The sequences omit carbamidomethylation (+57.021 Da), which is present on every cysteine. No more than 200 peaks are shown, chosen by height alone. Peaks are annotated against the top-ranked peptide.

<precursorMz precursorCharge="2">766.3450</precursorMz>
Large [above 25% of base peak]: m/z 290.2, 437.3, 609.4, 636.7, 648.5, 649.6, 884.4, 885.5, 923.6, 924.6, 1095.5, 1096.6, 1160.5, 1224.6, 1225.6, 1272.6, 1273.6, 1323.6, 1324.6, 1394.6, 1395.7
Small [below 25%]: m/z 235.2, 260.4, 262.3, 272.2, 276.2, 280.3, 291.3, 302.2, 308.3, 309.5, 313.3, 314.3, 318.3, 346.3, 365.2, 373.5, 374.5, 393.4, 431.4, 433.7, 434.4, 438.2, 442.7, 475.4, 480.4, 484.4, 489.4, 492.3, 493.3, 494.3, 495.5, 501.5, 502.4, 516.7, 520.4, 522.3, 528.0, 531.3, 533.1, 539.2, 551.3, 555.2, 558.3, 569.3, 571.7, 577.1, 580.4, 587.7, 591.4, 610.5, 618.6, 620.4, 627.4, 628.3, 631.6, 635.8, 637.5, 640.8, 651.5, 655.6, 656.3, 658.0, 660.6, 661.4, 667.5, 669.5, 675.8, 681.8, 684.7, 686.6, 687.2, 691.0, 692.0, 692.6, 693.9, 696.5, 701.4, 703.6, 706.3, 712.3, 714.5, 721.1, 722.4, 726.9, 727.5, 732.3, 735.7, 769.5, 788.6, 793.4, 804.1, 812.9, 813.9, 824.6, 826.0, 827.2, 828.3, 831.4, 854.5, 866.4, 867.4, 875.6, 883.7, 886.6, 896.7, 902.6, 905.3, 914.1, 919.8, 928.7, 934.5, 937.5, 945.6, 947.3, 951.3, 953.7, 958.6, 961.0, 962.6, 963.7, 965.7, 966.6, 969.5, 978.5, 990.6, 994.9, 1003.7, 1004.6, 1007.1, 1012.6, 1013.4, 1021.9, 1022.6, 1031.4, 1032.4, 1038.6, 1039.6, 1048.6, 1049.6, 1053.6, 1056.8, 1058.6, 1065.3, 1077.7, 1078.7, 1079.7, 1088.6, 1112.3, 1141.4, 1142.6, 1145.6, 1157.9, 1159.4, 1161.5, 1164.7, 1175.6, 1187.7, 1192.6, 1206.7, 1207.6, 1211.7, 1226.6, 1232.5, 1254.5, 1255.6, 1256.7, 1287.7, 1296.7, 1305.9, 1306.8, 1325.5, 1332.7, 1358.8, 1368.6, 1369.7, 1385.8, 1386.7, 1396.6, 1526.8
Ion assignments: 280.3 a3 | 290.2 b3-H2O | 308.3 b3 | 373.5 y3 | 437.3 b4 | 438.2 b4 isotope | 484.4 y4-NH3 | 494.3 b5 | 501.5 y4 | 580.4 b10++ | 591.4 b6-H2O | 609.4 b6 | 610.5 b6 isotope | 648.5 y5 | 866.4 b8-H2O | 867.4 b8-H2O isotope | 884.4 b8 | 885.5 b8 isotope | 923.6 y7 | 1031.4 b9 | 1038.6 y8 | 1095.5 y9 | 1096.6 y9 isotope | 1159.4 b10 | 1206.7 y10-H2O | 1224.6 y10 | 1272.6 b11 | 1273.6 b11 isotope | 1323.6 y11 | 1368.6 b12-NH3 | 1369.7 b12-NH3 isotope | 1385.8 b12 | 1386.7 b12 isotope | 1394.6 y12
Shortlist:
* HAVEGDCDFQLLK: secure, 99%
Modified residues: only the fixed ones
Calculated mass: 1530.7137 Da
Error: -24.9 ppm
Matched intensity: 40%
Bonds covered: 11 of 12
Protein: Alpha-2-HS-glycoprotein (AHSG, P02765)
Species: Homo sapiens
Measured neutral mass: 1530.675 Da
Cleavage: one end was not made by the enzyme
Order not shown by the fragments: C7-D8

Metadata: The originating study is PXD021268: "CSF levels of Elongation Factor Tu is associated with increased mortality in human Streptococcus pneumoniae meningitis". The sample was taken from Homo sapiens. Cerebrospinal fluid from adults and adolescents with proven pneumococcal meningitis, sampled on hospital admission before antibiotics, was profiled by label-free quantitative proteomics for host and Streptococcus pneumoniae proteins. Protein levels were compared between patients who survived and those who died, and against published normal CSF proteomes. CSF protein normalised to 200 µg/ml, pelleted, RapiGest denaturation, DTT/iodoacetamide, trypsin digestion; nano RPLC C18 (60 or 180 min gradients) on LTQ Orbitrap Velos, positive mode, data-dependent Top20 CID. Recorded for this sample: material: cerebrospinal fluid; clinical group: pneumococcal meningitis; time: hospital admission, before antibiotics. Digested with trypsin. Fragmentation | CID. Fragments were measured at unit resolution, so match them within 0.5 m/z.